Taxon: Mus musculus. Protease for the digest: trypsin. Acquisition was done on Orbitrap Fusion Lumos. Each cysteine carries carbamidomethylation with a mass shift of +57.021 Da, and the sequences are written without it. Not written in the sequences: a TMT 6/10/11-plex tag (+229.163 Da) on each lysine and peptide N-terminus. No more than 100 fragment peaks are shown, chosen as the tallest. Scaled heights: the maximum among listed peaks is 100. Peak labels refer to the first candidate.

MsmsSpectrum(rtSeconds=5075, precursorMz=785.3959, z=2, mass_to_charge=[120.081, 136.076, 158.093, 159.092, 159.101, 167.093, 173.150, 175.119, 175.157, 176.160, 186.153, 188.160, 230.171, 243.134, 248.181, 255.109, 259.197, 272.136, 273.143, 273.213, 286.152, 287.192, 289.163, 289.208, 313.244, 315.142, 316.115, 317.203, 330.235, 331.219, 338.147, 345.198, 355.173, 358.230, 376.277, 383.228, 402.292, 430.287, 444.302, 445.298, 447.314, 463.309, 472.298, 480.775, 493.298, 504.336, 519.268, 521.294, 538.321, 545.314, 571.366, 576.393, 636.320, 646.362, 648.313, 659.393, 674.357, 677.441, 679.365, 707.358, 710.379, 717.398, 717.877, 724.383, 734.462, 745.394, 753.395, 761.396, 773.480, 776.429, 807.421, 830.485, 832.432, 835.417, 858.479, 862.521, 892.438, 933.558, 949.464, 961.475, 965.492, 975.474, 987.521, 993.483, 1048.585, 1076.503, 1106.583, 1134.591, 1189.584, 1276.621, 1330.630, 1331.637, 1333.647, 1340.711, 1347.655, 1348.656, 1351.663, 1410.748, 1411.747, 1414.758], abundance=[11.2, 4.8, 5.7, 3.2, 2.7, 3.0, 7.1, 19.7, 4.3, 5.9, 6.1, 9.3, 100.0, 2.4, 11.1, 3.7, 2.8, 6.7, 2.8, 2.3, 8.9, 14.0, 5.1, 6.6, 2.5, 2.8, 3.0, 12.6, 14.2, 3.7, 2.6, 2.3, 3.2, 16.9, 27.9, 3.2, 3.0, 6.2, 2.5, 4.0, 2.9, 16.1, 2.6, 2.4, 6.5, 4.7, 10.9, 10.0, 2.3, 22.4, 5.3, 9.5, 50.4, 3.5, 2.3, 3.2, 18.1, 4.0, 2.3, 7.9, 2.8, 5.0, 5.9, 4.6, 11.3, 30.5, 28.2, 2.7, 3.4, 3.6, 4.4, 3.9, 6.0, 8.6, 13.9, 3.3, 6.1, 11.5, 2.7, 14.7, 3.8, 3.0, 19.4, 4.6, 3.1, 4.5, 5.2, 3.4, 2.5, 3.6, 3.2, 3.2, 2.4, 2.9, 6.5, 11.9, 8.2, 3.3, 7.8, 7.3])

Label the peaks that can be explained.
ion	m/z
intact tag	230.171
b(5)	745.394
precursor-CH4SO++	753.395
b(3)	545.314
y(1)	175.119
b(7)	987.521
b(4)	674.357
y(8)-CH4SO	961.475
b(6)	858.479
b(1)	317.203
imm(F)	120.081
y(4)-CH4SO	519.268
y(2)-NH3	272.136
a(1)	289.208
b(2)	430.287
y(7)-CH4SO	832.432
y(1)-NH3	158.093
y(2)	289.163
a(5)	717.398
y(9)-CH4SO	1076.503
a(6)	830.485
a(4)	646.362
b(8)	1134.591
a(2)	402.292
int DEA	316.115
y(6)-CH4SO	761.396
y(10)-CH4SO	1189.584
y(5)-CH4SO	648.313

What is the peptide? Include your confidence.
SLDEAIEFM[Oxidation]NR (0.99)
Probable second peptide in the scan: GAYDAQGTLSK, charge 2, m/z 784.94; its peaks: b(2) 358.230, y(1) 376.277, y(2) 463.309, b(3) 521.294, y(3) 576.393, b(4) 636.320, y(4) 677.441, b(5) 707.358, y(5) 734.462, b(6) 835.417, y(6) 862.521, b(7) 892.438, y(7) 933.558, b(8) 993.483, y(8) 1048.585